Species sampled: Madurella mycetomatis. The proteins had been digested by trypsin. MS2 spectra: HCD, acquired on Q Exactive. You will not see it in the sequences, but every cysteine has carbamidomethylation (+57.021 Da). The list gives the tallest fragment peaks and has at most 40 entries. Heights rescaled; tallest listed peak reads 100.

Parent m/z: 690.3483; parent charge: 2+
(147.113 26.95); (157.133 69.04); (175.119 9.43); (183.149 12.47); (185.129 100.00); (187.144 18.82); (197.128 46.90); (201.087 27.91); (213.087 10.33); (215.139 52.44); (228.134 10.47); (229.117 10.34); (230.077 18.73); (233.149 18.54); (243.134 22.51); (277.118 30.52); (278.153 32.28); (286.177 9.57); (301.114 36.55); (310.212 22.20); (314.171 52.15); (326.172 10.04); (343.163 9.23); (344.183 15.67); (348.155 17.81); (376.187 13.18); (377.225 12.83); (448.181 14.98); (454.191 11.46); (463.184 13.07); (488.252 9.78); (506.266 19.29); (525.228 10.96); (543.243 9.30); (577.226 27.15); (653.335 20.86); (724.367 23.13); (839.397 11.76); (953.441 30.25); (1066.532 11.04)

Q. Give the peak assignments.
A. 147.113 y1 | 157.133 a2 | 185.129 b2 | 201.087 int. AE | 215.139 int. EI-CO | 228.134 int. IN | 229.117 int. EV | 230.077 int. ND | 243.134 int. EI | 277.118 int. FE | 278.153 y2 | 286.177 a3 | 301.114 int. NDA | 314.171 b3 | 343.163 int. IND | 348.155 int. AFE | 376.187 int. FEV | 377.225 y3 | 448.181 int. NDAF | 463.184 int. DAFE | 488.252 y4-H2O | 506.266 y4 | 653.335 y5 | 724.367 y6 | 839.397 y7 | 953.441 y8 | 1066.532 y9

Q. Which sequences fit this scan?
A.
* LAEINDAFEVMK | 99%